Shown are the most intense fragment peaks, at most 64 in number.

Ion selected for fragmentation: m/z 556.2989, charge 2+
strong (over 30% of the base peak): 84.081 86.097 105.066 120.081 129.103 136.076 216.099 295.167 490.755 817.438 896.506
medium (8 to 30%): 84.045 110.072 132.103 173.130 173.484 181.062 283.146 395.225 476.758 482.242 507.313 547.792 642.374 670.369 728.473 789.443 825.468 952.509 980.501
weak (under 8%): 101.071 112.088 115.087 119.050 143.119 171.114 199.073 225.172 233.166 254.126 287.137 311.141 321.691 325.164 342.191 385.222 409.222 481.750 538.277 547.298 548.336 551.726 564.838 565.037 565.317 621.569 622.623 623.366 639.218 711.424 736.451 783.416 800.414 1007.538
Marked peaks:
132.103	y1
295.167	y2
711.424	y5
825.468	y6
896.506	y7
216.099	b2
287.137	b3
670.369	b6
817.438	b7
409.222	b7^2+
980.501	b8
490.755	b8^2+
1007.538	y8-17
199.073	b2-17
800.414	b7-17
481.750	b8-18^2+
482.242	b8-17^2+
642.374	a6
789.443	a7
952.509	a8
547.298	precursor-18^2+
547.792	precursor-17^2+
283.146	FY-28 internal
311.141	FY internal
342.191	ANR internal
84.045	Imm-Q-17
86.097	Imm-L/I
101.071	Imm-Q
112.088	Imm-R-17
120.081	Imm-F
136.076	Imm-Y
Peptide matches:
1. SQANRLFYL 0.99
Mods: none; Monoisotopic mass: 1110.5822 Da; Backbone bonds with an ion: 6 of 8; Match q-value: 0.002; Taxon: Homo sapiens; Order taken from the database: S1-Q2, R5-L6

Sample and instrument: organism=Homo sapiens. Sample details: run type: fraction series; strain: SK-N-MC expressing HLA-A*02:01; material: cells; health: Ewing sarcoma; treatment: interferon gamma; dose: 100 IU/mL; time: 24 h; extract: HLA class I peptides (bb7.2 immunoprecipitation); fraction: 7. The peptides were analyzed without enzymatic digestion. Acquisition: HCD on Orbitrap Fusion.